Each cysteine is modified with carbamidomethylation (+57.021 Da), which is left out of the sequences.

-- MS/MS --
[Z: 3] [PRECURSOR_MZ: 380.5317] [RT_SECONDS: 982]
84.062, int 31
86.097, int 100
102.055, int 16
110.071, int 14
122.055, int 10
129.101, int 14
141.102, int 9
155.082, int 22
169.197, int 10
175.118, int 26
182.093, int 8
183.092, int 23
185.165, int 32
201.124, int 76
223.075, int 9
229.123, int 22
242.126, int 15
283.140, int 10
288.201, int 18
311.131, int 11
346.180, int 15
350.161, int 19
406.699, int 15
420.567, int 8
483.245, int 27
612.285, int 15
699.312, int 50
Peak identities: Imm-L/I (86.097), Imm-E (102.055), Imm-H (110.071), y1 (175.118), a2 (185.165), internal IS (201.124), y4 2+ (242.126), y3 (346.180), y6 2+ (350.161), y7 2+ (406.699), y4 (483.245), y5 (612.285), y6 (699.312)
Top candidate: VIDISEHNGR 0.99
PTMs: none | Chemical formula: C47H78N16O17 | Calculated monoisotopic mass: 1138.5731 Da | Precursor mass error: +0.2 ppm | Explained intensity: 67% | Cleavages seen: 6 of 9 | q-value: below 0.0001 | Source protein: Lysozyme (lytC, A0A0H2XFA2) | Residues: 293-302 | Species: Streptococcus pneumoniae

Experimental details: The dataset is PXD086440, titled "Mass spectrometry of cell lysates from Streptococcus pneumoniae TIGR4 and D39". The study's record names Streptococcus pneumoniae TIGR4 and Streptococcus pneumoniae D39. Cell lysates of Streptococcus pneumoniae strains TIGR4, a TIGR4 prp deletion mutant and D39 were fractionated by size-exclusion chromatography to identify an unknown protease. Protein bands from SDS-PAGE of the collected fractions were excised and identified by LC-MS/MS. Recorded for this sample: strain: TIGR4; genotype: wild type; material: cell lysate; extract: size-exclusion fractions 4-5, >10 kDa, SDS-PAGE band. The digestion used trypsin. MS instrument: Q Exactive HF.